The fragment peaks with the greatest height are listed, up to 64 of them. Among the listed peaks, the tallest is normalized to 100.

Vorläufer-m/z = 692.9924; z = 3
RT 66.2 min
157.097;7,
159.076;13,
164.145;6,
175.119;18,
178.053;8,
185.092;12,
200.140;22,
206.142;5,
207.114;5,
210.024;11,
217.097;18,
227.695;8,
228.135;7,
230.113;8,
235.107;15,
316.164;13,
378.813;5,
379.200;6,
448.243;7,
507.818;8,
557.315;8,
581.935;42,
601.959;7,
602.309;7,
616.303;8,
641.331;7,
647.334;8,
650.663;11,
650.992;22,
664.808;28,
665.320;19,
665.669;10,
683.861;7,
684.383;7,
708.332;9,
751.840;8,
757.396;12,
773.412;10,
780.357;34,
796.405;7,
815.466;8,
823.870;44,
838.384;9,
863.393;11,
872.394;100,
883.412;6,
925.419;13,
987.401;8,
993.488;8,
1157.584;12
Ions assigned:
- 175.119: y1 +R
- 557.315: y4 +PRE
- 757.396: y6 +AE
- 379.200: y6^2
- 664.808: y12^2
- 708.332: y13^2 +S
- 751.840: y14^2 +S
- 780.357: y15^2 +G
- 823.870: y16^2 +S
- 872.394: y17^2 +P
- 581.935: y17^3
- 235.107: b2 +FS
- 863.393: y17-18^2
- 217.097: b2-18
- 316.164: b3-18
- 207.114: a2
- 157.097: internal PS-28
- 185.092: internal PS
Leading candidate: FSVPSGSSPGSQSDAEPRER
Certainty: 0.99
PTMs: none
Theoretical neutral mass: 2075.9508 Da
Mass error: +2.2 ppm
Backbone bonds with an ion: 10 of 19
From protein: Centrosomal protein of 192 kDa (CEP192, Q8TEP8)
Location: 69-88
Protein's organism: Homo sapiens
Order not fixed by the main ion series: F1-S2, P9-D14, A15-E16, P17-E19

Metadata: Species in the dataset: Homo sapiens and Mus musculus. Proteins were digested with trypsin. MS used: Q Exactive.